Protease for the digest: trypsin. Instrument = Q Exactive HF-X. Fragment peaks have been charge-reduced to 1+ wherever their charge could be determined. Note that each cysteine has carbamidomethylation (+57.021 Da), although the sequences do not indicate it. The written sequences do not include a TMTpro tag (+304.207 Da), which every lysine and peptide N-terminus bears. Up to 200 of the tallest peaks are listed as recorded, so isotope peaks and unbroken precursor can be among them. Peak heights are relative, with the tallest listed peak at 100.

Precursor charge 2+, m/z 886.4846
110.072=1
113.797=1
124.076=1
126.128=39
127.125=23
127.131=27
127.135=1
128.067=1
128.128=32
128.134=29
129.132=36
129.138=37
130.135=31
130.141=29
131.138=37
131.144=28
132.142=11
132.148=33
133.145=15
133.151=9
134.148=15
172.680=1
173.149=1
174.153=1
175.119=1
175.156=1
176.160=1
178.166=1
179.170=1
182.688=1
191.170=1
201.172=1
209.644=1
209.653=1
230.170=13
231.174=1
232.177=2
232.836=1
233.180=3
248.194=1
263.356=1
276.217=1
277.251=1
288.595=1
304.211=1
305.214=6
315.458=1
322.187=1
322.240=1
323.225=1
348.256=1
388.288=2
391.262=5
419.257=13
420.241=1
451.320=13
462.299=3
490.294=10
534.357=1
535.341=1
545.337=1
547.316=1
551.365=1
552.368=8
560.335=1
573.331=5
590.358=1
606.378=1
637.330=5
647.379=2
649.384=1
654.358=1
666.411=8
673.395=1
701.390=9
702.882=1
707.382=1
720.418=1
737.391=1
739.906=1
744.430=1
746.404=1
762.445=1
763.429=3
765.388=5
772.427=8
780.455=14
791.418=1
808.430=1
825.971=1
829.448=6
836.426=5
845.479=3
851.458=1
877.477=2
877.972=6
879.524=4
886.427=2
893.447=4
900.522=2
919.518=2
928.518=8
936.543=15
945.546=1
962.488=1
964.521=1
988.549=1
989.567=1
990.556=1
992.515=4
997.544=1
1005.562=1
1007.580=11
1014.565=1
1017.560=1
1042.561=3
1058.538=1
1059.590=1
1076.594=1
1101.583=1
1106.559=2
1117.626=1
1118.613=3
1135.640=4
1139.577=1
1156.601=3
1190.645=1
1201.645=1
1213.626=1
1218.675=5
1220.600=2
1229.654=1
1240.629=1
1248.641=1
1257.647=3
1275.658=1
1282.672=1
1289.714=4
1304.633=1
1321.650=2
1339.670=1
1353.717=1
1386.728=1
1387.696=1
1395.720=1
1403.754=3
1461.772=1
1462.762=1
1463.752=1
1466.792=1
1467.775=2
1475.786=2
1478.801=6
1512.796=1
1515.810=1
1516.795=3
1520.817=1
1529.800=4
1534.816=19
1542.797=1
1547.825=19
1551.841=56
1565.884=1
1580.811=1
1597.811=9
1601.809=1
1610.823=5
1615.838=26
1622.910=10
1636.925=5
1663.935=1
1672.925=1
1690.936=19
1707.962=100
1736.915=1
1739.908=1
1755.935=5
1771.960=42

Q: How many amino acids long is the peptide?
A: A total of 11 residues.

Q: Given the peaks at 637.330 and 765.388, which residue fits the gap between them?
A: A gap of 128.058 fits glutamine (Q), residue mass 128.059.

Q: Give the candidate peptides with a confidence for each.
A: NAM[Oxidation]QAGVNNTK
Confidence: confident, 99%

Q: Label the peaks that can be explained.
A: y(1) = 451.32, y(2) = 552.37, y(3) = 666.41, y(4) = 780.46, y(5) = 879.52, y(6) = 936.54, y(7) = 1007.58, y(8) = 1135.64, y(9) = 1282.67, y(10) = 1353.72, b(1) = 419.26, b(2) = 490.29, b(3) = 637.33, b(4) = 765.39, b(5) = 836.43, b(6) = 893.45, b(7) = 992.52, b(8) = 1106.56, b(9) = 1220.60, b(10) = 1321.65, y(2)-18 = 534.36, y(2)-17 = 535.34, y(3)-17 = 649.38, y(4)-18 = 762.45, y(4)-17 = 763.43, y(6)-17 = 919.52, y(7)-18 = 989.57, y(7)-17 = 990.56, y(8)-18 = 1117.63, y(8)-17 = 1118.61, y(9)-64 = 1218.68, y(10)-64 = 1289.71, b(3)-64 = 573.33, b(4)-64 = 701.39, b(5)-64 = 772.43, b(6)-64 = 829.45, b(7)-64 = 928.52, b(8)-64 = 1042.56, b(9)-64 = 1156.60, b(10)-64 = 1257.65, b(10)-17 = 1304.63, a(1) = 391.26, a(2) = 462.30, a(4) = 737.39, a(5) = 808.43, a(7) = 964.52, prec-18(2+) = 877.48, prec-17(2+) = 877.97, prec = 1771.96, whole tag = 305.21, reporter ion = 126.13, reporter ion = 127.13, reporter ion = 127.13, reporter ion = 127.14, reporter ion = 128.13, reporter ion = 128.13, reporter ion = 129.13, reporter ion = 129.14, reporter ion = 130.14, reporter ion = 130.14, reporter ion = 131.14, reporter ion = 131.14, reporter ion = 132.14, reporter ion = 132.15, reporter ion = 133.15, reporter ion = 133.15, reporter ion = 134.15

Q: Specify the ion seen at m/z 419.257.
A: The peak at m/z 419.257 belongs to b(1), i.e. the first residue (N), charge 1+.

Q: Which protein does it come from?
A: NADH dehydrogenase [ubiquinone] iron-sulfur protein 4, mitochondrial (NDUFS4, A0A9F2R251), residues 93 to 103.

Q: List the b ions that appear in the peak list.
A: b1, b2, b3, b4, b5, b6, b7, b8, b9 and b10.

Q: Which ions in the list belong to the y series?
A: y1, y2, y3, y4, y5, y6, y7, y8, y9 and y10.